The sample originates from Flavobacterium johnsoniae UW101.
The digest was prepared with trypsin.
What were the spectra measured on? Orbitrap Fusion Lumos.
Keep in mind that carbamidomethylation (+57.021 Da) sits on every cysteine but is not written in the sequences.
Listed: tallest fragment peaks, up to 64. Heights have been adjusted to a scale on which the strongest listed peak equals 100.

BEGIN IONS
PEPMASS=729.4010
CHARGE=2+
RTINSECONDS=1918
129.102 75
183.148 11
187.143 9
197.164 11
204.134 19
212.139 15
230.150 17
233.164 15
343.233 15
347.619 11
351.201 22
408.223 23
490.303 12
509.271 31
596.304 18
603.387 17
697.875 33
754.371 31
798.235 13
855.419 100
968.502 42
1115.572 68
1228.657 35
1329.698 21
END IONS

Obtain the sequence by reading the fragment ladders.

For the precursor at m/z 729.4010 in charge state 2+, the neutral mass is 1456.787 Da.

Beginning at water plus a proton (19.018), read the y ions from the C-terminus:
y2 204.134: +185.116 = a gap that fits G + K (order open)
y3 351.201: +147.067 = F
y4 408.223: +57.022 = G
y5 509.271: +101.048 = T
y6 596.304: +87.033 = S
y8 754.371: +158.067 = a gap that fits A + S, or G + T (order open)
y9 855.419: +101.048 = T
y10 968.502: +113.083 = L/I
y11 1115.572: +147.070 = F
y12 1228.657: +113.085 = L/I
y13 1329.698: +101.041 = T
From the last y ion to the whole peptide (MH+): 128.10 = K

b fragments, read from the N-terminus, starting with one proton (1.007):
b2 230.150: +229.143 = a gap that fits K + T (order open)
b3 343.233: +113.083 = L/I
b4 490.303: +147.070 = F
b5 603.387: +113.084 = L/I

That gives KTLFLT<158.067>STGF<185.116>; these steps do not settle the rest. L is written for L/I.

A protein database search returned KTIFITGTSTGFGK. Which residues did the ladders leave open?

158.067: GT, 158.069 by calculation
185.116: GK, 185.116 by calculation
Its calculated mass is 1456.793 Da, and the precursor gives 1456.787.

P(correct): 0.99
Assigned peaks:
- y2, 204.134
- y3, 351.201
- y4, 408.223
- y5, 509.271
- y6, 596.304
- y8, 754.371
- y9, 855.419
- y10, 968.502
- y11, 1115.572
- y12, 1228.657
- y13, 1329.698
- b2, 230.150
- b3, 343.233
- b4, 490.303
- b5, 603.387
- y1-H2O, 129.102
- b2-H2O, 212.139